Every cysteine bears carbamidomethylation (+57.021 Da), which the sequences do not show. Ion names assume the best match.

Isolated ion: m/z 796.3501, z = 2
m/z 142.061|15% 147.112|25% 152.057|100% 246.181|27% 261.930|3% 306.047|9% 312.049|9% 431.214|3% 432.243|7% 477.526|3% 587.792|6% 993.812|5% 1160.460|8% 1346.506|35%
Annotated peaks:
y1	147.112
y2	246.181
y4	432.243
y10 2+	587.792
b9	1160.460
b11	1346.506
Peptide call: (ac)-MEDNRVEEDGEVK (90%)
Modifications: acetylation on the N-terminus | Calculated monoisotopic mass: 1590.6832 Da | Mass error: +1.6 ppm | Matched intensity: 42% | Bonds covered: 4 of 12 | Source protein: Serine/threonine-protein kinase PRP4 homolog (prpf-4, Q19727) | Location: 1-13 | Residues whose order the peaks leave open: M1-D3, N4-D9, G10-E11

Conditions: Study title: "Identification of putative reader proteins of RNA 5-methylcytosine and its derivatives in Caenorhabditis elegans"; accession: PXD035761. Biological source: Caenorhabditis elegans. Sample conditions: material: whole worm lysate, RNA bait pulldown; time: gravid adult; medium: NGM plates with E. coli HB101. Protein digestion was performed with trypsin. Mass spectrometer: Q Exactive. Multiply charged fragments may be listed at their singly charged m/z, since the data were charge-deconvoluted.